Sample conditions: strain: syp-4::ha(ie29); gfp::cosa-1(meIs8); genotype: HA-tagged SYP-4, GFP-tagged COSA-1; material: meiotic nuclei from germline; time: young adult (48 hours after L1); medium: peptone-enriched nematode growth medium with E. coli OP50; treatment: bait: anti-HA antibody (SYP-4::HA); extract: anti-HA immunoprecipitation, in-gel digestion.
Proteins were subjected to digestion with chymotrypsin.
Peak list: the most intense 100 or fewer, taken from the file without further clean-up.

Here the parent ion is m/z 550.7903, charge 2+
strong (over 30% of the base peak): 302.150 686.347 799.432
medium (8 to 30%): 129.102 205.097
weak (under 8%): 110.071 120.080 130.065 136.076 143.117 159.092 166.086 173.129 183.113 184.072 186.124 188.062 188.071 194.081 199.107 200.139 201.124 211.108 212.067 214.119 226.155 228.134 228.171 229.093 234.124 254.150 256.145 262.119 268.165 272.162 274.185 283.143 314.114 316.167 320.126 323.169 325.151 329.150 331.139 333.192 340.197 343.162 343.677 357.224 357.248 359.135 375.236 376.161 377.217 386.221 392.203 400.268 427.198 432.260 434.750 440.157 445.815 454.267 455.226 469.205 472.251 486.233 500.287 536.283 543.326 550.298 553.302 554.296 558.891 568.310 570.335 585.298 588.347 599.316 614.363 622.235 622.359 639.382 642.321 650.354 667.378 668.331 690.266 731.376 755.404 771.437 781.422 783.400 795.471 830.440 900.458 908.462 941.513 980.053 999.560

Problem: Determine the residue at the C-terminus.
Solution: Tryptophan, symbol W.

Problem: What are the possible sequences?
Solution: TVRDVDLPW
Conf.: 99%

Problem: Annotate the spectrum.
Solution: b6+ = 686.347 | y2+ = 302.150 | b7+ = 799.432 | y1+ = 205.097 | a7+ = 771.437 | b2-H2O+ = 183.113 | imm W = 159.092 | b4+ = 472.251 | b2+ = 201.124 | a2+ = 173.129 | y7+ = 900.458 | b6++ = 343.677 | b4-NH3+ = 455.226 | b7-H2O+ = 781.422 | b5-NH3+ = 554.296 | b3+ = 357.224 | int. RDVD = 486.233 | b6-H2O+ = 668.331 | b3-NH3+ = 340.197

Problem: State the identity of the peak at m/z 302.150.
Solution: That's y2+ at m/z 302.150, in other words the last 2 residues (PW), charge 1+.